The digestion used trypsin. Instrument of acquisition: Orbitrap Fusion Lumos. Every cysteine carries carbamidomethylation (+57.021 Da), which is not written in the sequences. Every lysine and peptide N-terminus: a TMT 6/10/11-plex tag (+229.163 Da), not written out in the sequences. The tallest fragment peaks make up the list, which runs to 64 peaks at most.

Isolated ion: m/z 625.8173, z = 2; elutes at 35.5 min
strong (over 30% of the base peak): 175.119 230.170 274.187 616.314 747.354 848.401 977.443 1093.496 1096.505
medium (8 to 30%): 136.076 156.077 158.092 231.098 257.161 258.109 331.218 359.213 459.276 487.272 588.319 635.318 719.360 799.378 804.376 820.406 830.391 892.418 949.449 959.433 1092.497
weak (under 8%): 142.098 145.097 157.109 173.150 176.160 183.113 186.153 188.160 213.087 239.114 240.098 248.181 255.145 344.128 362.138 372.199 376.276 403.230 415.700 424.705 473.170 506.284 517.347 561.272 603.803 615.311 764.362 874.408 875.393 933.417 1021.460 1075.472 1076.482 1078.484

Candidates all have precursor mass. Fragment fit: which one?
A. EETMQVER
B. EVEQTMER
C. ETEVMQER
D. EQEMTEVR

The answer is D. Matched b and y ions per candidate: 5 for A, 3 for B, 3 for C and 12 for D.

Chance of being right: 99%
Peak assignments: 157.109 [y1-H2O], 158.092 [y1-NH3], 175.119 [y1], 213.087 [TE-H2O internal], 230.170 [intact tag], 231.098 [TE internal], 240.098 [QE-H2O internal], 257.161 [y2-NH3], 258.109 [QE internal], 274.187 [y2], 331.218 [a1], 344.128 [EMT-H2O internal], 359.213 [b1], 362.138 [EMT internal], 403.230 [y3], 459.276 [a2], 487.272 [b2], 588.319 [a3], 616.314 [b3], 635.318 [y5], 719.360 [a4], 747.354 [b4], 764.362 [y6], 820.406 [a5], 830.391 [b5-H2O], 848.401 [b5], 874.408 [y7-H2O], 875.393 [y7-NH3], 892.418 [y7], 949.449 [a6], 959.433 [b6-H2O], 977.443 [b6]